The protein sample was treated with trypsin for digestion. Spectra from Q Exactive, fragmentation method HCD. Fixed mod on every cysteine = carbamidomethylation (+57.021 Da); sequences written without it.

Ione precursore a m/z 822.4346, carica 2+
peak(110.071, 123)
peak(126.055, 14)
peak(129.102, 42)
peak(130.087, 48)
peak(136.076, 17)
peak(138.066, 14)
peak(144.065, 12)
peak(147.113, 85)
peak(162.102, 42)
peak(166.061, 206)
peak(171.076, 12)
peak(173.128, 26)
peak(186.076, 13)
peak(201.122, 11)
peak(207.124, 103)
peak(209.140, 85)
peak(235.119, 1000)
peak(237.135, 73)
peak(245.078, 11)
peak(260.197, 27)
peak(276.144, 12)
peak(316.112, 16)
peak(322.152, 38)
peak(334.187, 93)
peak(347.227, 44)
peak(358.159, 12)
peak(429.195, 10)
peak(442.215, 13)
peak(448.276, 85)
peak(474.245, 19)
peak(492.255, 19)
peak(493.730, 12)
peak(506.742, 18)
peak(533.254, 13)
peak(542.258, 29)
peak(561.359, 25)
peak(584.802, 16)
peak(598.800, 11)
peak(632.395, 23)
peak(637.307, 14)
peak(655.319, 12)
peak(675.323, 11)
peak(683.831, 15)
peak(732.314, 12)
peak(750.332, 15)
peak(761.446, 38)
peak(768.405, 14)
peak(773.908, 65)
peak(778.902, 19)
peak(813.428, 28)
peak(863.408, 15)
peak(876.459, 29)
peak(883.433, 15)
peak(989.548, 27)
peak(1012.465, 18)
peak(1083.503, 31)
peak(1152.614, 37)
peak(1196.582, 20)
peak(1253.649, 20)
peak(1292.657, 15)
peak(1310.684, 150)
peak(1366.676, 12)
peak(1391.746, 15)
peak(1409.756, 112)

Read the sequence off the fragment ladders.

Since the precursor at m/z 822.4346 has charge 2+, its neutral mass is 1642.855 Da.

y ions, from the C-terminus, starting at water plus a proton (19.018):
y1 147.113: +128.095 = K
y2 260.197: +113.084 = L/I
y3 347.227: +87.030 = S
y4 448.276: +101.049 = T
y5 561.359: +113.083 = L/I
y6 632.395: +71.036 = A
y7 761.446: +129.051 = E
y8 876.459: +115.013 = D
y9 989.548: +113.089 = L/I
y10 1152.614: +163.066 = Y
y11 1253.649: +101.035 = T
y12 1310.684: +57.035 = G
y13 1409.756: +99.072 = V
Difference between MH+ and the last y ion: 234.11 = a gap that could be A + Y, or F + S, or H + P

For the b series, read from the N-terminus and start from a proton (1.007):
b2 235.119: +234.112 = a gap that could be A + Y, or F + S, or H + P
b3 334.187: +99.068 = V
b5 492.255: +158.068 = a gap that could be A + S, or G + T
b6 655.319: +163.064 = Y
b7 768.405: +113.086 = L/I
b8 883.433: +115.028 = D
b9 1012.465: +129.032 = E
b10 1083.503: +71.038 = A
b11 1196.582: +113.079 = L/I

Combined: (234.112 Da)VGTYLDEALTSLK. These steps give only the mass of each gap. Each L may be isoleucine.

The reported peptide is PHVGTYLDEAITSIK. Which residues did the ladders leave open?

Gap 234.112 -> PH (234.112)
Its calculated mass is 1642.857 Da, and the precursor gives 1642.855.

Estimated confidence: 99%
Interpreted peaks:
- 235.119: b2
- 1310.684: y12
- 110.071: imm H
- 1409.756: y13
- 207.124: a2
- 334.187: b3
- 209.140: internal HV-CO
- 448.276: y4
- 147.113: y1
- 237.135: internal HV
- 773.908: y14++
- 130.087: y1-NH3
- 347.227: y3
- 129.102: y1-H2O
- 761.446: y7
- 1152.614: y10
- 1083.503: b10
- 876.459: y8
- 542.258: b10++
- 813.428: parent-H2O++
- 260.197: y2
- 989.548: y9
- 173.128: internal SI-CO
- 561.359: y5
- 632.395: y6
- 1196.582: b11
- 1253.649: y11
- 492.255: b5
- 474.245: b5-H2O
- 1012.465: b9
- 506.742: b9++
- 136.076: imm Y
- 316.112: internal DEA
- 1391.746: y13-H2O
- 683.831: b13-H2O++
- 883.433: b8
- 1292.657: y12-H2O
- 637.307: b6-H2O
- 768.405: b7
- 533.254: b10-H2O++
- 442.215: b8++
- 655.319: b6
- 358.159: internal LDE
- 1366.676: b13-H2O
- 201.122: internal SI
- 598.800: b11++
- 245.078: internal DE
- 429.195: internal LDEA